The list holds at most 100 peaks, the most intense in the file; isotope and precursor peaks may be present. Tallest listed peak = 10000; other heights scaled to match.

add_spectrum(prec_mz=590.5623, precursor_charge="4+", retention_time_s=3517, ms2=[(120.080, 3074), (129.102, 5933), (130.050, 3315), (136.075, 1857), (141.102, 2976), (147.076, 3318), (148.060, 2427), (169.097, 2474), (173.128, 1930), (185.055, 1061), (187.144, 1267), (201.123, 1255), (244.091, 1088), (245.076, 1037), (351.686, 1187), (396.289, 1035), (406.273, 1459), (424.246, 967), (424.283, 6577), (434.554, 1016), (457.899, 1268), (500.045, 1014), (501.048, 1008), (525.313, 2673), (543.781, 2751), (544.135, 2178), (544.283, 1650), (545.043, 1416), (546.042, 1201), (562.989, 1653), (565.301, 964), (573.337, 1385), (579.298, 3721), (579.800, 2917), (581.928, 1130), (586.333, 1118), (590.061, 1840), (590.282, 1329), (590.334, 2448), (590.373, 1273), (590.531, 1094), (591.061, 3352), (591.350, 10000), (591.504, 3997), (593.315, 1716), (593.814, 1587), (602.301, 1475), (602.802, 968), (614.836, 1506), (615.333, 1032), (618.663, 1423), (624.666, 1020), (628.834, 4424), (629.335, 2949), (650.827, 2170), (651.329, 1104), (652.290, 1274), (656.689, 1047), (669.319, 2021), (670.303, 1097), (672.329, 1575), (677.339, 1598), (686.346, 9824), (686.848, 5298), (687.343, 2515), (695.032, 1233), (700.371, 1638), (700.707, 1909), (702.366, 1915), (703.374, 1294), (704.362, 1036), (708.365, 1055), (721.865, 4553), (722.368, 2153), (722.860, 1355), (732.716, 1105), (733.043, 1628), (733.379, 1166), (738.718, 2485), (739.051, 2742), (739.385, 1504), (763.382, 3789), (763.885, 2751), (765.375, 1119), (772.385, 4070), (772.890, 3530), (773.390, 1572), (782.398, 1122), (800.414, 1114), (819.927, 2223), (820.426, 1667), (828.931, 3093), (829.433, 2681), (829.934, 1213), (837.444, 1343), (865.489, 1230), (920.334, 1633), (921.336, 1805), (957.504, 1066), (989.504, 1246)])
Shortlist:
1) APSLRPKDYEVDATLKSLNNQ (99%)
Modifications: none
Molecular formula: C102H167N29O35
Monoisotopic mass: 2358.2179 Da
Precursor mass error: +0.9 ppm
Intensity explained: 42%
From protein: Collagen alpha-2(I) chain (COL1A2, P08123)
Residues whose order the peaks leave open: A1-P2, S3-R5, P6-D8, Y9-E10, K16-S17, L18-N19
Explained peaks:
- y1-NH3, 130.050
- Imm-Y, 136.075
- a2, 141.102
- y1, 147.076
- b2, 169.097
- y2-NH3, 244.091
- b8-H2O^2, 424.246
- b12^3, 457.899
- b5, 525.313
- b10^2, 579.298
- b10^2 iso1, 579.800
- b17^3, 624.666
- b11^2, 628.834
- b11^2 iso1, 629.335
- b12-H2O^2, 677.339
- b12^2, 686.346
- b12^2 iso1, 686.848
- b19^3, 700.371
- b19^3 iso1, 700.707
- b13^2, 721.865
- b13^2 iso1, 722.368
- b14-H2O^2, 763.382
- b14-H2O^2 iso1, 763.885
- b14^2, 772.385
- b14^2 iso1, 772.890
- b14^2 iso2, 773.390
- b15-H2O^2, 819.927
- b15-H2O^2 iso1, 820.426
- b15^2, 828.931
- b15^2 iso1, 829.433
- b15^2 iso2, 829.934
- b8, 865.489

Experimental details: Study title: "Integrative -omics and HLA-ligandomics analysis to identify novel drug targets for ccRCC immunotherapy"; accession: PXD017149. Sample organism: Homo sapiens. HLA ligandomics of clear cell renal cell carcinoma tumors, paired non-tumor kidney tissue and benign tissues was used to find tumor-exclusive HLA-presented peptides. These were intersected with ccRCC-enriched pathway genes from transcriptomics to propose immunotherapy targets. HLA class I (W6/32) and class II (Tü39, L243) peptide complexes immunoaffinity purified from tissue; peptides analysed by reversed-phase nanoLC-MS/MS on LTQ Orbitrap, five technical replicates per sample; Proteome Discoverer search, unspecific cleavage, 5% FDR. Experimental condition: material: tumor tissue; clinical group: clear cell renal cell carcinoma; extract: HLA class II peptides (Tü39 and L243 immunoprecipitation). Was there a digestion step? No, the peptides were measured without protease treatment. MS2 spectra: HCD, acquired on LTQ Orbitrap.